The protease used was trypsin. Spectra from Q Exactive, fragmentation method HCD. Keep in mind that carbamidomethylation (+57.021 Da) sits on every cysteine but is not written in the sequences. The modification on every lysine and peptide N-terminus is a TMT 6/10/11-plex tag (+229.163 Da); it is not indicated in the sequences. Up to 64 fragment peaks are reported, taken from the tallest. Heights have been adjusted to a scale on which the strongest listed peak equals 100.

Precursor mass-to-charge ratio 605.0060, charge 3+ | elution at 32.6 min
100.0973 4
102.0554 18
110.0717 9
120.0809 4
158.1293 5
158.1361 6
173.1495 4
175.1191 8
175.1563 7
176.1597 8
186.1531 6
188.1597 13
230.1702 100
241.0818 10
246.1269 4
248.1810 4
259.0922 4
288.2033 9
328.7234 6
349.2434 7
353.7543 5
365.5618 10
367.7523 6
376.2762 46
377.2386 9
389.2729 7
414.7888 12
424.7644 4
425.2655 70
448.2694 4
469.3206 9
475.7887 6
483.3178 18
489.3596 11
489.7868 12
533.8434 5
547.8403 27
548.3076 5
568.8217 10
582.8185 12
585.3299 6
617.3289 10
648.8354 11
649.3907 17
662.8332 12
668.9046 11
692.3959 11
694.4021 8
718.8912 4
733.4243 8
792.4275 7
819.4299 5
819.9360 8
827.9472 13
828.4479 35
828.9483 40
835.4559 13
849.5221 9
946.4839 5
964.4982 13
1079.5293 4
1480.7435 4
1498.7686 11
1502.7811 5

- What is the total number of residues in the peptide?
  It contains 9 residues.

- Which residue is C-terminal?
  K (lysine).

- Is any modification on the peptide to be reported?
  No, nothing to report.

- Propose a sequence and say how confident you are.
  FKDEGECIK (confidence 0.90)

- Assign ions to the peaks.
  {"376.2762": "y1", "489.3596": "y2", "649.3907": "y3", "835.4559": "y5", "964.4982": "y6", "1079.5293": "y7", "718.8912": "y8^2", "377.2386": "b1", "367.7523": "b2^2", "849.5221": "b3", "425.2655": "b3^2", "489.7868": "b4^2", "582.8185": "b6^2", "662.8332": "b7^2", "946.4839": "y6-18", "349.2434": "a1", "102.0554": "imm. E", "120.0809": "imm. F", "230.1702": "intact tag"}